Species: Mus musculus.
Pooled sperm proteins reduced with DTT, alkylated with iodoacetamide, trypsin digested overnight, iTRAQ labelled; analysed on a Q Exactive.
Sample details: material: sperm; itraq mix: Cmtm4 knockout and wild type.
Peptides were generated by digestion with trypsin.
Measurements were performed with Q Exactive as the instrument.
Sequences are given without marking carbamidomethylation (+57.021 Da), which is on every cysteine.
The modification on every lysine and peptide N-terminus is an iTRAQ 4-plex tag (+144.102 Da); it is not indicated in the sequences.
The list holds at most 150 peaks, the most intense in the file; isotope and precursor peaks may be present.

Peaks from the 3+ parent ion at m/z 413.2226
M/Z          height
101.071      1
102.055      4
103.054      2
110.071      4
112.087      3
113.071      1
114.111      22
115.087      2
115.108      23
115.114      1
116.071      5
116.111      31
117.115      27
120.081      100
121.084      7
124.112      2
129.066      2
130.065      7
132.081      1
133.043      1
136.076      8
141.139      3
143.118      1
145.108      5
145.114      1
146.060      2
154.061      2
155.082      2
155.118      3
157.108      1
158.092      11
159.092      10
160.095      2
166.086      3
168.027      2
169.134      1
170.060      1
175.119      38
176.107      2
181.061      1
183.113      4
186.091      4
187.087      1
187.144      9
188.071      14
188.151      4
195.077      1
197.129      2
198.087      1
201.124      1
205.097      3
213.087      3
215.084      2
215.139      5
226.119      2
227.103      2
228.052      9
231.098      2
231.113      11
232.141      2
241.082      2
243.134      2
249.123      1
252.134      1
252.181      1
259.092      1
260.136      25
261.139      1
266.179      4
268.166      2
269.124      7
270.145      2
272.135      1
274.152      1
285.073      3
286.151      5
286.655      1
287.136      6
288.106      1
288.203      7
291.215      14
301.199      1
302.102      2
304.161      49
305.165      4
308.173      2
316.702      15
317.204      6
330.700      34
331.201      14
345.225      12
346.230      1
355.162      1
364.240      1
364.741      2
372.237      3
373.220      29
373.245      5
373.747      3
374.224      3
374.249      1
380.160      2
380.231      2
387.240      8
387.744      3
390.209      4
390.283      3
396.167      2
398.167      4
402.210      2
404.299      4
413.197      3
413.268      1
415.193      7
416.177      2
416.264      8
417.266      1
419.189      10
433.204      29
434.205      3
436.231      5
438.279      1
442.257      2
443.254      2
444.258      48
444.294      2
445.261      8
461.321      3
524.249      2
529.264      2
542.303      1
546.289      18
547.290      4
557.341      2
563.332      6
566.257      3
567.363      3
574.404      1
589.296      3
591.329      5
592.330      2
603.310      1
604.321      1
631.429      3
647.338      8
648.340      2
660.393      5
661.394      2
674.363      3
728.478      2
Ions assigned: 175.12 (y1 +R); 304.16 (y2 +E); 433.20 (y3 +E); 546.29 (y4 +L); 647.34 (y5 +T); 260.14 (b1 +D); 373.22 (b2 +L); 444.26 (b3 +A); 591.33 (b4 +F); 157.11 (y1-H2O); 158.09 (y1-NH3); 286.15 (y2-H2O); 287.14 (y2-NH3); 415.19 (y3-H2O); 416.18 (y3-NH3); 529.26 (y4-NH3); 674.36 (b5-H2O); 232.14 (a1); 345.23 (a2); 416.26 (a3); 563.33 (a4); 187.14 (int(TL-CO)); 197.13 (int(TL-H2O)); 215.14 (int(TL)); 231.10 (int(EE-CO)); 231.11 (int(FT-H2O)); 241.08 (int(EE-H2O)); 243.13 (int(LE)); 249.12 (int(FT)); 259.09 (int(EE)); 102.06 (Imm-E); 112.09 (Imm-R-NH3); 120.08 (Imm-F); 145.11 (tag ion); 114.11 (reporter); 115.11 (reporter); 115.11 (reporter); 116.11 (reporter); 117.12 (reporter); 121.08 (Imm-F+i); 261.14 (b1+i); 305.17 (y2+i); 346.23 (a2+i); 374.22 (b2+i); 417.27 (a3+i); 434.21 (y3+i); 445.26 (b3+i); 547.29 (y4+i); 592.33 (b4+i); 648.34 (y5+i)
Shortlist:
1. DLAFTLEER (99%)
Modified residues: only the fixed ones
Molecular formula: C52[13C]3H88N13[15N]O18
Calculated mass: 1236.6472 Da
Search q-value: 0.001
Organism: Mus musculus
Order not fixed by the main ion series: none